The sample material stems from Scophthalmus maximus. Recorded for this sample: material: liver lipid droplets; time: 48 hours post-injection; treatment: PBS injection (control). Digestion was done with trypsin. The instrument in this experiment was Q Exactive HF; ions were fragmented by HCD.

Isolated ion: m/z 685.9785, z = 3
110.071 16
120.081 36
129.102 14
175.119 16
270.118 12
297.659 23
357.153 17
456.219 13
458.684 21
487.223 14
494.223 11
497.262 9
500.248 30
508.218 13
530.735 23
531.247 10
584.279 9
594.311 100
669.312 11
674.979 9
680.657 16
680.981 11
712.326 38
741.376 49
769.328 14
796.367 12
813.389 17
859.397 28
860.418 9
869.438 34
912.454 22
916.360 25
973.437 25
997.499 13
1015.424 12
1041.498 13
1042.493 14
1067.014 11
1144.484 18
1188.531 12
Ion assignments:
mz,ion
916.360,b7
912.454,y8
458.684,b7++
1144.484,b9
813.389,y7
357.153,y3
110.071,imm. H
1042.493,y9 M+1
769.328,b6
508.218,b8++
1041.498,y9
456.219,y4
1015.424,b8
270.118,y2
796.367,y7-NH3
584.279,y5
Likeliest peptide: TWHESQM[+15.9949]VEVQTQVSHN
Assignment confidence: 98%
Next best: none
Modified residues: oxidation on M7
Chemical formula: C86H130N26O31S
Explained intensity: 31%
Bond coverage: 9 of 16
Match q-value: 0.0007
Neutral mass: 2054.914 Da
Order not shown by the fragments: T1-Q6, Q11-T12, H16-N17